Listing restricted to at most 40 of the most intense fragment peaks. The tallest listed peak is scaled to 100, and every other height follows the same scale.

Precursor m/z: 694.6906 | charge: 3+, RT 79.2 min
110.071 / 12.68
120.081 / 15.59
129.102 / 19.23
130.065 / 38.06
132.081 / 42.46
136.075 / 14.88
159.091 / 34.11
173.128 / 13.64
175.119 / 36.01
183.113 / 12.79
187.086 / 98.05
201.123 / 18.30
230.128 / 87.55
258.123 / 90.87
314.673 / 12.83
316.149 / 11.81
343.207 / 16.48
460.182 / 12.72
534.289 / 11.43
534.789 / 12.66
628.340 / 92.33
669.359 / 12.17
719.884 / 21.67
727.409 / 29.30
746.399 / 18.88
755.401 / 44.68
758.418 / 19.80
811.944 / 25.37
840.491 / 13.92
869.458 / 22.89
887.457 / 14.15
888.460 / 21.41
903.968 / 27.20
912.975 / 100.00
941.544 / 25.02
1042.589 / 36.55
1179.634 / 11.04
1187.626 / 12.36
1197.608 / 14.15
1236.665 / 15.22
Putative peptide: AWSDIATTGHTTIVPQLDR (confident)
PTMs: none
Monoisotopic mass: 2081.0542 Da
Share of listed intensity explained: 66%
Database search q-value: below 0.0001
Organism: Marchantia polymorpha
Order taken from the database: A1-W2, G9-H10, P15-D18
Peak identities:
110.071 / 12.68 <immonium H>
120.081 / 15.59 <?>
129.102 / 19.23 <?>
130.065 / 38.06 <?>
132.081 / 42.46 <?>
136.075 / 14.88 <?>
159.091 / 34.11 <immonium W>
173.128 / 13.64 <?>
175.119 / 36.01 <y(1)>
183.113 / 12.79 <?>
187.086 / 98.05 <?>
201.123 / 18.30 <?>
230.128 / 87.55 <a(2)>
258.123 / 90.87 <b(2)>
314.673 / 12.83 <y(5)++>
316.149 / 11.81 <SDI internal>
343.207 / 16.48 <?>
460.182 / 12.72 <b(4)>
534.289 / 11.43 <?>
534.789 / 12.66 <?>
628.340 / 92.33 <y(5)>
669.359 / 12.17 <y(12)++>
719.884 / 21.67 <y(13)++>
727.409 / 29.30 <y(6)>
746.399 / 18.88 <y(14)-H2O++>
755.401 / 44.68 <y(14)++>
758.418 / 19.80 <?>
811.944 / 25.37 <y(15)++>
840.491 / 13.92 <y(7)>
869.458 / 22.89 <y(16)++>
887.457 / 14.15 <?>
888.460 / 21.41 <?>
903.968 / 27.20 <y(17)-H2O++>
912.975 / 100.00 <y(17)++>
941.544 / 25.02 <y(8)>
1042.589 / 36.55 <y(9)>
1179.634 / 11.04 <?>
1187.626 / 12.36 <?>
1197.608 / 14.15 <?>
1236.665 / 15.22 <y(11)>

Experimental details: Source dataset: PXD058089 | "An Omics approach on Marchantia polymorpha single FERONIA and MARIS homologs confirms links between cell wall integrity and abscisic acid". Taxon: Marchantia polymorpha. Sample details: run type: fraction series; material: thallus with rhizoids; pooled conditions: Tak-1, Tak-2, Mpfer-1, Mpmri-1; extract: strong cation exchange fractionation; fraction: SCX fraction 8. Digestion enzyme: trypsin. Fragmentation: HCD; instrument: Q Exactive Plus.